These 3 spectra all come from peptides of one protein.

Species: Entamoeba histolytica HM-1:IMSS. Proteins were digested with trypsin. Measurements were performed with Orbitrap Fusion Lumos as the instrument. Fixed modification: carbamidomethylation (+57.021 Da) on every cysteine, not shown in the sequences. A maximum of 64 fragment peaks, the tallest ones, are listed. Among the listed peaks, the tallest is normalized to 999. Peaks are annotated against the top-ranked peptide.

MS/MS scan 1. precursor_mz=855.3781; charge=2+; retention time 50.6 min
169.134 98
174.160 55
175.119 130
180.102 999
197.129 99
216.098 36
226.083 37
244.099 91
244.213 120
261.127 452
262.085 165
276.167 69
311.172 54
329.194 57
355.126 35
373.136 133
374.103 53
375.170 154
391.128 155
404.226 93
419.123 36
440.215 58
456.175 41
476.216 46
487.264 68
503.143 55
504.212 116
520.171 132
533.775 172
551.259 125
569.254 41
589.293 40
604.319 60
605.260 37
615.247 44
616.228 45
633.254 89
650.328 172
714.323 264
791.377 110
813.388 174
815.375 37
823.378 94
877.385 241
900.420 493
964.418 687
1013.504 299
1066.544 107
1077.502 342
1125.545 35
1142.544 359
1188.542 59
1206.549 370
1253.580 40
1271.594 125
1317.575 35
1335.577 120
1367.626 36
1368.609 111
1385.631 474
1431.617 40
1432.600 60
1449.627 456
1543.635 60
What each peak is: 175.119 [y1], 197.129 [b2-64], 261.127 [b2], 262.085 [int. M[+15.9949]N], 276.167 [y2], 311.172 [b3-64], 355.126 [int. NEE-18], 373.136 [int. NEE], 375.170 [b3], 391.128 [int. M[+15.9949]NE], 404.226 [y3], 440.215 [b4-64], 476.216 [a4], 487.264 [y4-64], 504.212 [b4], 520.171 [int. M[+15.9949]NEE], 551.259 [y4], 569.254 [b5-64], 605.260 [a5], 615.247 [b5-18], 616.228 [b5-17], 633.254 [b5], 650.328 [y5-64], 714.323 [y5], 813.388 [y6-64], 823.378 [p-64^2], 877.385 [y6], 900.420 [y7-64], 964.418 [y7], 1013.504 [y8-64], 1077.502 [y8], 1142.544 [y9-64], 1188.542 [y9-18], 1206.549 [y9], 1271.594 [y10-64], 1317.575 [y10-18], 1335.577 [y10], 1385.631 [y11-64], 1431.617 [y11-18], 1432.600 [y11-17], 1449.627 [y11]
Proposed peptides: {"IM[+15.9949]NEELSYYM[+15.9949]QTR": 0.99}

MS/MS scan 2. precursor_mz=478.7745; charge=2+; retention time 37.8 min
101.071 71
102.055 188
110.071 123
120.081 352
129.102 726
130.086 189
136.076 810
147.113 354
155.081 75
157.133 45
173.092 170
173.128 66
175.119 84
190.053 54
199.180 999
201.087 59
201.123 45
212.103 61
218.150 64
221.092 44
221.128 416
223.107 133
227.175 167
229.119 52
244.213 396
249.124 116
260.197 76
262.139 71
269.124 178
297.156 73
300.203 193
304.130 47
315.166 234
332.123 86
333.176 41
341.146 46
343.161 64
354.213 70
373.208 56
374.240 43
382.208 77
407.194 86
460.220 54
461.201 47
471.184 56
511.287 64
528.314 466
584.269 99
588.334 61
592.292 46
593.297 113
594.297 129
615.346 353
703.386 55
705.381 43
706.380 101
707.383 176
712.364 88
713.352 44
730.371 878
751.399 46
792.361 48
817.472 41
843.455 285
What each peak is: 129.102 [y1-18], 130.086 [y1-17], 147.113 [y1], 199.180 [a2], 227.175 [b2], 260.197 [y2], 269.124 [int. PGN], 374.240 [y3], 382.208 [int. PGNI], 511.287 [y5-17], 528.314 [y5], 615.346 [y6], 712.364 [y7-18], 713.352 [y7-17], 730.371 [y7], 843.455 [y8]
Proposed peptides: {"IIDSPGNIK": 0.99}

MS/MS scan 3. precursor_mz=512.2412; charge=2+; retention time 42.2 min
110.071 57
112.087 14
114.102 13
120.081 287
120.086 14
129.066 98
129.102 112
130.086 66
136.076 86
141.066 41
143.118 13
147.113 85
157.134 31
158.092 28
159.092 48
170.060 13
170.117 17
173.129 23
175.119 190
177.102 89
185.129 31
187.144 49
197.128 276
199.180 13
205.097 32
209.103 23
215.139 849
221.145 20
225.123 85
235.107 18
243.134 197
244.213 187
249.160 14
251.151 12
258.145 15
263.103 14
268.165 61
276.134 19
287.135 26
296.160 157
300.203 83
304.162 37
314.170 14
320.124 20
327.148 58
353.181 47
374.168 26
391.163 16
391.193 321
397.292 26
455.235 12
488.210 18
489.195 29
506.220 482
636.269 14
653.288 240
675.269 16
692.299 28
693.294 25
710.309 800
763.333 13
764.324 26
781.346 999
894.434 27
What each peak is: 112.087 [imm(R-17)], 120.081 [imm(F)], 129.066 [int. AG], 157.134 [int. LA-28], 158.092 [y1-17], 175.119 [y1], 177.102 [int. GF-28], 185.129 [int. LA], 205.097 [int. GF], 215.139 [a2], 225.123 [b2-18], 235.107 [int. FD-28], 243.134 [b2], 263.103 [int. FD], 276.134 [int. AGF], 287.135 [y2-17], 296.160 [b3-18], 304.162 [y2], 314.170 [b3], 320.124 [int. GFD], 327.148 [y5^2], 353.181 [b4-18], 374.168 [y3-17], 391.163 [int. AGFD], 391.193 [y3], 488.210 [y4-18], 489.195 [y4-17], 506.220 [y4], 653.288 [y5], 692.299 [y6-18], 710.309 [y6], 763.333 [y7-18], 764.324 [y7-17], 781.346 [y7], 894.434 [y8]
Proposed peptides: {"ELAGFDSER": 0.99}

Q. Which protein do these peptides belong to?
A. PH domain containing protein (EHI_192960, B1N4D4).

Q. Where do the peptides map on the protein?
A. IMNEELSYYMQTR (222-234), IIDSPGNIK (253-261), ELAGFDSER (262-270).

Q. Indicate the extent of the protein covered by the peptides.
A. Covered: 31 of 574 residues = 5%.